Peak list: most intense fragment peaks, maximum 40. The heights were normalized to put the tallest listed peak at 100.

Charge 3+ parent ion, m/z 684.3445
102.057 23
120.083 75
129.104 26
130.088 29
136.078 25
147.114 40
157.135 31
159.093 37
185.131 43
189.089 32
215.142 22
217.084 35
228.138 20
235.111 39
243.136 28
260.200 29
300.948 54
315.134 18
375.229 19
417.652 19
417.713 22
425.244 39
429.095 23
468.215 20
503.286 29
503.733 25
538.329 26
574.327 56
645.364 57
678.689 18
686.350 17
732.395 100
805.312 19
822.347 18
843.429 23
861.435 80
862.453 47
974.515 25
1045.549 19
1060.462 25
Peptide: SETNNEFLAALESAADQIK, 99%
Modified residues: none
Mass error: +12.8 ppm
Intensity explained: 65%
Cleavages seen: 10 of 18
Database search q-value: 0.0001
Source protein: 30S ribosomal protein S1 (rpsA, A0AB35G0T7)
Position in protein: 2-20
Species: Leuconostoc gelidum
Peaks accounted for: 102.057 is immonium E, 120.083 is immonium F, 129.104 is y1-H2O, 130.088 is y1-NH3, 147.114 is y1, 157.135 is int(LA-CO), 185.131 is int(LA), 189.089 is a2, 215.142 is int(LE-CO), 217.084 is b2, 243.136 is int(LE), 260.200 is y2, 315.134 is int(ADQ), 503.286 is y4, 574.327 is y5, 645.364 is y6, 732.395 is y7, 805.312 is b7-NH3, 843.429 is y8-H2O, 861.435 is y8, 974.515 is y9, 1045.549 is y10, 1060.462 is b10-NH3

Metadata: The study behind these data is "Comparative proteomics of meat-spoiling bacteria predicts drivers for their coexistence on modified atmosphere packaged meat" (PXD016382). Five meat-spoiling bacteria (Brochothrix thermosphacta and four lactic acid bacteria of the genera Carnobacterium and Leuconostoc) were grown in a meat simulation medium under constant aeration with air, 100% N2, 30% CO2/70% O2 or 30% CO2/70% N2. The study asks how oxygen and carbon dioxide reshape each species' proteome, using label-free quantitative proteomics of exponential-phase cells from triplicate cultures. Experimental condition: material: bacterial cells; medium: meat simulation medium; time: exponential growth phase. Digestion protease: trypsin. The instrument was Q Exactive HF-X, and the fragmentation method was HCD.